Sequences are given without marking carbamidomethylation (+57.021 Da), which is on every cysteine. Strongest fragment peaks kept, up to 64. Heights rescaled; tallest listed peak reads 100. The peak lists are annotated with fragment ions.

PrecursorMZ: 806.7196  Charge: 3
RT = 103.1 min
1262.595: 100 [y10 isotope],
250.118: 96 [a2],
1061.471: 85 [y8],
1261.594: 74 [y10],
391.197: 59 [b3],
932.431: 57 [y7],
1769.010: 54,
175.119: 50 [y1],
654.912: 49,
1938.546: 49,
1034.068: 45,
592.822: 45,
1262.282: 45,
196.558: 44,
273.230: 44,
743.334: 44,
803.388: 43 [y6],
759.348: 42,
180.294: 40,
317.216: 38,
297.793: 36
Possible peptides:
* NYIEPGNQIQSLEEEEELQR 90%
PTMs: none
Chemical formula: C102H160N28O40
Theoretical neutral mass: 2417.1347 Da
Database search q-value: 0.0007
Protein match: Calcium-transporting ATPase (si:dkey-28b4.8, A0A671UYB3)
Measured neutral mass: 2417.137 Da

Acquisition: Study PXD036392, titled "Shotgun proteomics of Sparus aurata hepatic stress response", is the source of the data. Sampled organism(s): Sparus aurata. Recorded for this sample: material: liver; trial: overcrowding; time: 54 days. Proteins were proteolysed with trypsin. Acquisition instrument: Q Exactive.